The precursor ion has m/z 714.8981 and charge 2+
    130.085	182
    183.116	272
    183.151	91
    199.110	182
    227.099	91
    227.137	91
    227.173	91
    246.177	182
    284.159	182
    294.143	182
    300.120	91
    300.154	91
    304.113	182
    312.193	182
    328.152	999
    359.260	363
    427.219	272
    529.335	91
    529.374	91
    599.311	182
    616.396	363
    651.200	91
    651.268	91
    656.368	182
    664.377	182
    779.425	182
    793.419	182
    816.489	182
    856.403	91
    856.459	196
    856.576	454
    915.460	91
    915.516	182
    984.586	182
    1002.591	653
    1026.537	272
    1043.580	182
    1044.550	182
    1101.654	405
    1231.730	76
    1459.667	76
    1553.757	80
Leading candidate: TPEVGETVSGLLVK, probability 0.99
Theoretical neutral mass: 1427.7872 Da
Error: -3.9 ppm
Share of listed intensity explained: 48%
Protein: Cleavage and polyadenylation specificity factor subunit 3-I (LOC101507429, A0A1S2XB31)
Protein positions: 476-489
Protein's organism: Cicer arietinum
Peak labels: b(3) 328.152 | y(10) 1002.591 | y(11) 1101.654 | y(3) 359.260 | y(6) 616.396 | b(4) 427.219 | y(1)-NH3 130.085 | b(2) 199.110 | y(2) 246.177 | y(13) 2+ 664.377 | y(10)-H2O 984.586 | a(3) 300.154 | y(5) 529.374

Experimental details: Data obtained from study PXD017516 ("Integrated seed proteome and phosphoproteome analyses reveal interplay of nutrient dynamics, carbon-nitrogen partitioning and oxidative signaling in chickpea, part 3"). The sample was sourced from Cicer arietinum. The digest was prepared with trypsin. Measurements were performed with TripleTOF 6600 as the instrument.